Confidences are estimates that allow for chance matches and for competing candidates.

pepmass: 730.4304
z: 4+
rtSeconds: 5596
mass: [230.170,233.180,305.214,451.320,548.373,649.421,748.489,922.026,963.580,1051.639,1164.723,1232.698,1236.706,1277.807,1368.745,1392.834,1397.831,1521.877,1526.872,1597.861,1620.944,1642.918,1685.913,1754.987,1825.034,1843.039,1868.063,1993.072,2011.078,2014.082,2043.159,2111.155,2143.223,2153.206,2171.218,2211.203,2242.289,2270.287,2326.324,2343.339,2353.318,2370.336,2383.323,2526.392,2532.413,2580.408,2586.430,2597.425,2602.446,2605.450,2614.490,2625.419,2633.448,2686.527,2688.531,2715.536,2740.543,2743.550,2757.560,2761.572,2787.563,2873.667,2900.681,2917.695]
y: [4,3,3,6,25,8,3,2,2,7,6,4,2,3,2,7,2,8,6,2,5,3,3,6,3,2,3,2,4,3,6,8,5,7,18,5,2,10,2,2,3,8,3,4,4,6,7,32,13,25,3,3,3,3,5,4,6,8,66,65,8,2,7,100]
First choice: no confident match

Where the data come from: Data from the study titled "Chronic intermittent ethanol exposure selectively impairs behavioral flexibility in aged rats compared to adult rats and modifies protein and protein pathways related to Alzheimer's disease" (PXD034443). The sample material stems from Rattus norvegicus. The sample: material: hippocampus; time: aged (70 weeks old at start); tmt mix: ethanol gavage and water gavage rats; fraction: 11. Enzymatic digestion was performed using trypsin. Run on Q Exactive HF.